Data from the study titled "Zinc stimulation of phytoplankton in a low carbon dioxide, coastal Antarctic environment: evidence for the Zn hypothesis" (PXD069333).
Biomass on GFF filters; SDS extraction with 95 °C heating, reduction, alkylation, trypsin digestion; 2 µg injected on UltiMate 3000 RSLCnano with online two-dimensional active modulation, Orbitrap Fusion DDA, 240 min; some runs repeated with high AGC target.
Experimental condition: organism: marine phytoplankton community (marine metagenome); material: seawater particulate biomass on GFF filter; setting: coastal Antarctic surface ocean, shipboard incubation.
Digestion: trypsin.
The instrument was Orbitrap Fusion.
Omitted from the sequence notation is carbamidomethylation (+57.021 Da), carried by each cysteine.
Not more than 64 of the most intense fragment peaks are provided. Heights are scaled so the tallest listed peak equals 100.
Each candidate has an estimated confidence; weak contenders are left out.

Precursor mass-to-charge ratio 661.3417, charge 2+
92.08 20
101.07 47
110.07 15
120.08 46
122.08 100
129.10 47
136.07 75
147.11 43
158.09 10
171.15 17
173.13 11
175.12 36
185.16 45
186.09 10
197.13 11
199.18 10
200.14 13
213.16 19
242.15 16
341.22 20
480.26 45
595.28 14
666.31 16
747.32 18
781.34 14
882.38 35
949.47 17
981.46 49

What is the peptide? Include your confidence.
1. VLQVTDADGFTR [99%]

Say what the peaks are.
101.07 Imm-Q, 120.08 Imm-F, 158.09 y1-NH3, 175.12 y1, 185.16 a2, 213.16 b2, 242.15 int(LQ), 341.22 b3, 480.26 y4, 595.28 y5, 666.31 y6, 781.34 y7, 882.38 y8, 981.46 y9

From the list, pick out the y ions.
y1, y4, y5, y6, y7, y8 and y9.

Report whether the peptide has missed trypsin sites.
Zero missed sites.

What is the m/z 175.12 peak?
Peak at m/z 175.12, assigned y1: the last residue (R), charge 1+.